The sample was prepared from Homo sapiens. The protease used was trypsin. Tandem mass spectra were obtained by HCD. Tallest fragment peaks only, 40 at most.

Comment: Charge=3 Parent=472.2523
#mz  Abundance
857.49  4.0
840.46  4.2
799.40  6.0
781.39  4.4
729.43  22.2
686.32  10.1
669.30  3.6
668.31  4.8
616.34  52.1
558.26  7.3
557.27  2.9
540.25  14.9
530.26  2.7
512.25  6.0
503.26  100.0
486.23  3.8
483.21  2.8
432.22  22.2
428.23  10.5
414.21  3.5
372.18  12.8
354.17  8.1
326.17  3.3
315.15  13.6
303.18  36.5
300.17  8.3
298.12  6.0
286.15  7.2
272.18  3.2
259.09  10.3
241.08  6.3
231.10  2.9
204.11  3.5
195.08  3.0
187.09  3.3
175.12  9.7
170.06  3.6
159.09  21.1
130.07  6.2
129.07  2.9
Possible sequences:
* EELWQLLAEQR | 99%
Precursor mass error: +6.9 ppm; Bond coverage: 9 of 10; Organism: Homo sapiens; Observed mass: 1413.735 Da; Residues whose order the peaks leave open: none
Identified fragments: 503.26: y4 | 616.34: y5 | 303.18: y2 | 729.43: y6 | 432.22: y3 | 159.09: Imm-W | 540.25: b4-H2O | 315.15: int. WQ | 372.18: b3 | 428.23: int. LWQ | 259.09: b2 | 686.32: b5 | 175.12: y1 | 300.17: int. LW | 354.17: b3-H2O | 558.26: b4 | 286.15: y2-NH3 | 241.08: b2-H2O | 799.40: b6 | 668.31: b5-H2O | 781.39: b6-H2O | 840.46: y7-NH3 | 857.49: y7 | 486.23: y4-NH3 | 414.21: y3-H2O | 272.18: int. LW-CO | 557.27: int. ELWQ | 231.10: a2 | 530.26: a4